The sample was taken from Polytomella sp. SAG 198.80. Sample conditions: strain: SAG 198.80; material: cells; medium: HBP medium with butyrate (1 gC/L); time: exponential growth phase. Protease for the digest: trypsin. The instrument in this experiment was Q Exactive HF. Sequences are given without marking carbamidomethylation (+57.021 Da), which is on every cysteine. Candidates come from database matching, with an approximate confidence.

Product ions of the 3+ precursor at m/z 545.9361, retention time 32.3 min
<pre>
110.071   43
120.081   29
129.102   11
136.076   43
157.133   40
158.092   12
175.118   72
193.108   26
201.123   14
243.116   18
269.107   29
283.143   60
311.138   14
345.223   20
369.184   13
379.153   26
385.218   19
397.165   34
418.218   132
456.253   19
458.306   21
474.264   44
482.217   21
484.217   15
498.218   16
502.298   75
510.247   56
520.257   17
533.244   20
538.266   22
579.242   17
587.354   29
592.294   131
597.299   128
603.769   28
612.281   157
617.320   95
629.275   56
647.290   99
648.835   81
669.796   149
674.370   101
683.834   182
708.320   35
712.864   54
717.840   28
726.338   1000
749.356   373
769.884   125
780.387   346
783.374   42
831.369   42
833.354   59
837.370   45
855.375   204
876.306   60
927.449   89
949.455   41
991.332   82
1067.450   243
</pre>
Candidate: ALIDRPDEPFCFR
Certainty: near certain, 99%
Not ruled out: none found
Modifications: only the fixed ones | Molecular formula: C73H110N20O21S | Error: -0.6 ppm | Matched intensity: 41% | Bonds covered: 8 of 12 | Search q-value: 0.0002 | From protein: PUA domain-containing protein (PPAR00522_LOCUS5753, A0A7S0UQT4) | Location: 32-44 | Measured neutral mass: 1634.786 Da
Explained peaks: 120.081 -> immonium F | 157.133 -> a2 | 158.092 -> y1-NH3 | 175.118 -> y1 | 369.184 -> int. DRP | 385.218 -> int. IDR | 482.217 -> y3 | 603.769 -> y9-NH3^2 | 612.281 -> y9^2 | 629.275 -> y4 | 669.796 -> y10^2 | 726.338 -> y5 | 837.370 -> y6-H2O | 855.375 -> y6 | 1067.450 -> y8
Looks chimeric with: YFYDIVDR, charge 2, m/z 545.76; its peaks: 311.138 -> b2 | 502.298 -> y4 | 617.320 -> y5 | 780.387 -> y6 | 927.449 -> y7